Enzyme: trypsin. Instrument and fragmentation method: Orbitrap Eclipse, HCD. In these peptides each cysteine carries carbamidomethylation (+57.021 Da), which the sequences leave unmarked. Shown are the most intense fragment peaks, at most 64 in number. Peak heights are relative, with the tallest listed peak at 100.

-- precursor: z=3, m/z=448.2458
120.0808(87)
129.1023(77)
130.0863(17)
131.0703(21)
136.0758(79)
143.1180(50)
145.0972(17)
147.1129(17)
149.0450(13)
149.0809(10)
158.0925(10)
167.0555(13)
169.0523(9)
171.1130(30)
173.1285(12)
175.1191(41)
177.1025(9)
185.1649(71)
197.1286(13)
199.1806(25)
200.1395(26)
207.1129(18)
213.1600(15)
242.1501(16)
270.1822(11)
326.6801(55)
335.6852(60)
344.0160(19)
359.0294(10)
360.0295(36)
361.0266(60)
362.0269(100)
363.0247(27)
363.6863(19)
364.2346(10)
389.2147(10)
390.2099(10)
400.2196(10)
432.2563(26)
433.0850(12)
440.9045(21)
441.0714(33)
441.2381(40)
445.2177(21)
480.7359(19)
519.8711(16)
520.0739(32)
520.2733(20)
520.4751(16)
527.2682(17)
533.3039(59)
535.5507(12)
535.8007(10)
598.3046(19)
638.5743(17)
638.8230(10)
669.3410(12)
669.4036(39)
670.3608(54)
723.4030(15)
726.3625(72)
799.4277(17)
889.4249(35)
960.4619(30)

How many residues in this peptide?
13 residues.

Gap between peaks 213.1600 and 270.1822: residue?
Gap 57.0222: glycine (G), residue mass 57.0215.

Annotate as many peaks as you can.
* 136.0758 = imm. Y
* 726.3625 = y7
* 185.1649 = a2
* 175.1191 = y1
* 889.4249 = y8
* 960.4619 = y9
* 445.2177 = y8^2+
* 598.3046 = y5
* 363.6863 = y7^2+
* 480.7359 = y9^2+
* 527.2682 = y4
* 242.1501 = int(GIA)
* 213.1600 = b2
* 669.3410 = y6
* 270.1822 = b3
* 158.0925 = y1-NH3
* 390.2099 = y3

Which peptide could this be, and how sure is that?
LVGIAYGAAHQSR 0.99